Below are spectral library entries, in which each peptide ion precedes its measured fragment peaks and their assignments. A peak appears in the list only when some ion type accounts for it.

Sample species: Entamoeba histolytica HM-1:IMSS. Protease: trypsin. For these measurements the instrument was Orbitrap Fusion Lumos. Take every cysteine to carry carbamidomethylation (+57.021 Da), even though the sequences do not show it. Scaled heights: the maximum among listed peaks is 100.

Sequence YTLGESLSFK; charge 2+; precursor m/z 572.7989
120.081[43.9] "immonium F"
129.102[21.4] "y1-H2O"
130.086[8.7] "y1-NH3"
136.076[100.0] "immonium Y"
147.113[16.6] "y1"
171.113[3.7] "LG internal"
173.128[5.1] "SL-CO internal"
183.113[3.3] "SL-H2O internal"
187.144[11.9] "TL-CO internal"
197.129[5.3] "TL-H2O internal"
201.123[9.9] "SL internal"
215.139[8.3] "TL internal"
237.123[34.1] "a2"
247.108[14.2] "b2-H2O"
265.118[15.8] "b2"
294.181[7.1] "y2"
381.213[13.9] "y3"
494.297[3.7] "y4"
581.330[9.7] "y5"
710.372[5.2] "y6"
767.392[36.2] "y7"
880.476[39.0] "y8"
981.525[13.2] "y9"
Match probability: 99%